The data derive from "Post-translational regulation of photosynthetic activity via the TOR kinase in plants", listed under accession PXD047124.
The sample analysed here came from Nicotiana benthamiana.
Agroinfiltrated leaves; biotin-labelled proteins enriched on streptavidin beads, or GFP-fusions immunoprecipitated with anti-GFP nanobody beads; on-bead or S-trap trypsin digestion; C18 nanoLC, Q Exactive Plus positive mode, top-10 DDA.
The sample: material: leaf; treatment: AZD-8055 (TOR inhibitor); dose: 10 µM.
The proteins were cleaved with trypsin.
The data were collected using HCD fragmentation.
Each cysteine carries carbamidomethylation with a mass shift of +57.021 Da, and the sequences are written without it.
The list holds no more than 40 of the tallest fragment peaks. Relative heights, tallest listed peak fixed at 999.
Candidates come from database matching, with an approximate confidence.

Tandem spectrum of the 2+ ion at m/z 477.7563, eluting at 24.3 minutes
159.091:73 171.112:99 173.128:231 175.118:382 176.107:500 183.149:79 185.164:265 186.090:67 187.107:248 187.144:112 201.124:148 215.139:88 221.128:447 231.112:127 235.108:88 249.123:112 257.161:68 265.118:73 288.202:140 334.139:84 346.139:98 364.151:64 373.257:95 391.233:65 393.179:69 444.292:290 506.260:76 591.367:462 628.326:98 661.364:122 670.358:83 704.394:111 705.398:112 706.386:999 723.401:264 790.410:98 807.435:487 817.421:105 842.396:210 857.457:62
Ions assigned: 171.112 int. AV, 175.118 y1+, 221.128 a2+, 231.112 b2-H2O+, 249.123 b2+, 257.161 y2-NH3+, 334.139 int. DFA, 346.139 b3-H2O+, 364.151 b3+, 373.257 y3+, 444.292 y4+, 591.367 y5+, 706.386 y6+, 790.410 y7-NH3+, 807.435 y7+
Rank 1: FTDFAVVR (prob. 99%)
Modified residues: none
Error: +1.0 ppm
Share of listed intensity explained: 53%
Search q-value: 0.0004
Residues the ladder does not order: none